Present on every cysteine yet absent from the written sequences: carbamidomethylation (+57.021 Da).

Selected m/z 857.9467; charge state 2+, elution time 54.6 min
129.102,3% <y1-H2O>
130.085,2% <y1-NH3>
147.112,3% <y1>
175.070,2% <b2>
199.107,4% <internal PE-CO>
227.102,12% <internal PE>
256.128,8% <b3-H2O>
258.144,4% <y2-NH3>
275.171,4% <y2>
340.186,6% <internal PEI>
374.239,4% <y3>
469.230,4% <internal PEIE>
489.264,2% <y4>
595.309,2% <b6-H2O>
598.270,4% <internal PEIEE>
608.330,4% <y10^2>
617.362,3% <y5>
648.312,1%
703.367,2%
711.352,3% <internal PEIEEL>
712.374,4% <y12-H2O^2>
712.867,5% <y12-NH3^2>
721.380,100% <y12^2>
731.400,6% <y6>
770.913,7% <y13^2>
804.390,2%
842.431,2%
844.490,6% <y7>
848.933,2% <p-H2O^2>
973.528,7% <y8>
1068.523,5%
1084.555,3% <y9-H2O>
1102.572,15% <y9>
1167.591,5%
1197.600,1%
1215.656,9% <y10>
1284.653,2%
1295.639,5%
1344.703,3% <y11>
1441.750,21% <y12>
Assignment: SSVPEIEELNKDVQK (99%)
Mods: none
Error: +0.2 ppm
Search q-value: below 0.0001
Observed mass: 1713.879 Da
Order not shown by the fragments: none

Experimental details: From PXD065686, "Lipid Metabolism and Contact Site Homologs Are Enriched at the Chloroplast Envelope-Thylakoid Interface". Origin (species): Lathyrus oleraceus. Recorded for this sample: material: chloroplast membrane fraction; extract: sucrose gradient membrane fraction, in-gel tryptic digest. The peptides come from proteins digested with trypsin. Tandem mass spectra were obtained on Orbitrap Eclipse.